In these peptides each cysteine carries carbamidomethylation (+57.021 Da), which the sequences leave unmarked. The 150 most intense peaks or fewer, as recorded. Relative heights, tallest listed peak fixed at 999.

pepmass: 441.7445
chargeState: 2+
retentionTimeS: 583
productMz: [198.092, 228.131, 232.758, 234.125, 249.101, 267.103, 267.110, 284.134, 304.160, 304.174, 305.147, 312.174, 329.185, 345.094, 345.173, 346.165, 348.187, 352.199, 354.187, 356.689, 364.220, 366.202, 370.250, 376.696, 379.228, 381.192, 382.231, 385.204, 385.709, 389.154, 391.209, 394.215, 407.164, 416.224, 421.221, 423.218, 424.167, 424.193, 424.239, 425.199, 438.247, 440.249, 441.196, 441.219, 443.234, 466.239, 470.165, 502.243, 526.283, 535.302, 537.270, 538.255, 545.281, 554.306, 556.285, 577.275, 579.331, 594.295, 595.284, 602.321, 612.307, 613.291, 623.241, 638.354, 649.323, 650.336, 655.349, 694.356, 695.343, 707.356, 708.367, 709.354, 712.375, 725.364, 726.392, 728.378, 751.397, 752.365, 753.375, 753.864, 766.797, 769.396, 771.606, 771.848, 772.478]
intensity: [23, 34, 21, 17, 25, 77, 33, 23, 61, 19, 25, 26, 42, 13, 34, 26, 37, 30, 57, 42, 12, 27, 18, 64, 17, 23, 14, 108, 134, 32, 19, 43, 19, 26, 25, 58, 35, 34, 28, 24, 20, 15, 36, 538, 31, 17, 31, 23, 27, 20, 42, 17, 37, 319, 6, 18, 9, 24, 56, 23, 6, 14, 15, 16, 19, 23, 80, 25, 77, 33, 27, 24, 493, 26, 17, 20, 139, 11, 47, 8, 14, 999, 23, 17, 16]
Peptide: LGGTIHER 0.99
Precursor error: +2.9 ppm; Share of listed intensity explained: 54%; Protein: Oxidoreductase, short-chain dehydrogenase/reductase family (BruAb1_0467, Q57ES2); Organism: Brucella abortus; Observed mass: 881.474 Da; Residues the ladder does not order: I5-H6, E7-R8
Fragment matches: 769.396 -> y7; 712.375 -> y6; 554.306 -> y4; 751.397 -> y7-H2O; 385.204 -> y7^2; 655.349 -> y5; 695.343 -> y6-NH3; 304.160 -> y2; 423.218 -> y3-H2O; 329.185 -> b4; 356.689 -> y6^2; 537.270 -> y4-NH3; 424.193 -> y3-NH3; 228.131 -> b3; 267.110 -> int HE; 352.199 -> int TIH; 694.356 -> y6-H2O; 752.365 -> y7-NH3; 579.331 -> b6

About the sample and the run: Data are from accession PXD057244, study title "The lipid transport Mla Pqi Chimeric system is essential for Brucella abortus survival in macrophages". Sample species: Brucella abortus. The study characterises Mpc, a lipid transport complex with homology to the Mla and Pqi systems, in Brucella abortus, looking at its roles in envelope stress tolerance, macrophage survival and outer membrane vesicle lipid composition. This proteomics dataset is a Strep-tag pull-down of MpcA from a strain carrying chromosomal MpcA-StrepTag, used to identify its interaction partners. Experimental condition: material: cell lysate; extract: Strep-tag affinity pull-down of MpcA (MagStrep XT beads). Digest: trypsin. Spectrometer: timsTOF Pro.